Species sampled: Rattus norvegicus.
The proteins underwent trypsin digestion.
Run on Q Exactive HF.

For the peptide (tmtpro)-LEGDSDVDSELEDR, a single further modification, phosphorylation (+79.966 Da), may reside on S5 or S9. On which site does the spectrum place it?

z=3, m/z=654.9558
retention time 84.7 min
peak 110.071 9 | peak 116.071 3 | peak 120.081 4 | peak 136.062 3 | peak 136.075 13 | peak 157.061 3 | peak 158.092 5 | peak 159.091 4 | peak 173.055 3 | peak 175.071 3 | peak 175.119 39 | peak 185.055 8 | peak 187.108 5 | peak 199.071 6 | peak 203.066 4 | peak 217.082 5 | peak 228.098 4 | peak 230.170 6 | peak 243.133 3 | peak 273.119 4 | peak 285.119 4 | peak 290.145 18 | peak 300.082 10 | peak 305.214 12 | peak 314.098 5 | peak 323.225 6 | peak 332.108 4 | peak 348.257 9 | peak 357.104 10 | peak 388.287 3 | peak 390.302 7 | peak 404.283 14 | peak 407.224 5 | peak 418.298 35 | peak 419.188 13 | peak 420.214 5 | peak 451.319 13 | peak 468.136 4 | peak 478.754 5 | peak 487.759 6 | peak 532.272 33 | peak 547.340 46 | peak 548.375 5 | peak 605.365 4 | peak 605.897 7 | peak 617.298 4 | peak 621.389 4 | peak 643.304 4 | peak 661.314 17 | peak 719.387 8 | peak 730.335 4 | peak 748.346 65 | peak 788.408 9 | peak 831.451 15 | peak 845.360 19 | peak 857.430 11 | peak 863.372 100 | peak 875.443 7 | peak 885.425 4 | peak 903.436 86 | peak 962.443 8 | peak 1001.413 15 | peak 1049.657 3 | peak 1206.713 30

Putting the modification on S5 matches y(6) at 748.346, y(7) at 863.372 and b(6) at 1001.413; putting it on S9 does not. Site: S5. Peptide: (tmtpro)-LEGDS(ph)DVDSELEDR.

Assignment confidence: 0.99
Fragment ions: 158.092 = y(1)-NH3, 173.055 = int GD, 175.071 = int DS-CO, 175.119 = y(1), 185.055 = int DS-H2O, 199.071 = int SE-H2O, 203.066 = int DS, 217.082 = int SE, 243.133 = int EL, 273.119 = y(2)-NH3, 290.145 = y(2), 305.214 = intact tag, 314.098 = int DSE-H2O, 332.108 = int DSE, 390.302 = a(1), 418.298 = b(1), 419.188 = y(3), 532.272 = y(4), 547.340 = b(2), 643.304 = y(5)-H2O, 661.314 = y(5), 719.387 = b(4), 730.335 = y(6)-H2O, 748.346 = y(6), 788.408 = b(5)-H3PO4, 845.360 = y(7)-H2O, 863.372 = y(7), 903.436 = b(6)-H3PO4, 962.443 = y(8), 1001.413 = b(6)